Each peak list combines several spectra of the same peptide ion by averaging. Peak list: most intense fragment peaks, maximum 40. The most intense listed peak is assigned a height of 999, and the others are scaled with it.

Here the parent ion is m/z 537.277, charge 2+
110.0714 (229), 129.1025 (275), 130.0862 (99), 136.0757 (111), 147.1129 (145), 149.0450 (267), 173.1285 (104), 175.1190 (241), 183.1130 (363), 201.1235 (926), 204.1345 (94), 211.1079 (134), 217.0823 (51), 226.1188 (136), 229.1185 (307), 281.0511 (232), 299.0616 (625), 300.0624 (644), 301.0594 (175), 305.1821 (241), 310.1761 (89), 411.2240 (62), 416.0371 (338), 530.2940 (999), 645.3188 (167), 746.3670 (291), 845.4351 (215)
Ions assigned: 530.2940 [y5]; 201.1235 [a2]; 229.1185 [b2]; 746.3670 [y7]; 129.1025 [y1-H2O]; 305.1821 [y3]; 845.4351 [y8]; 645.3188 [y6]; 147.1129 [y1]; 226.1188 [int. PQ]; 211.1079 [b2-H2O]; 130.0862 [y1-NH3]; 204.1345 [y2]; 310.1761 [b3-H2O]; 411.2240 [b4-H2O]; 217.0823 [int. TD]
Leading candidate: EVVTDPQTGK (99%)
Molecular formula: C45H76N12O18 | Theoretical neutral mass: 1072.5401 Da | Intensity explained: 56% | Bond coverage: 7 of 9 | Order not shown by the fragments: E1-V2, P6-Q7

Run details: Material from Escherichia coli was analysed. Fragmentation was done with HCD.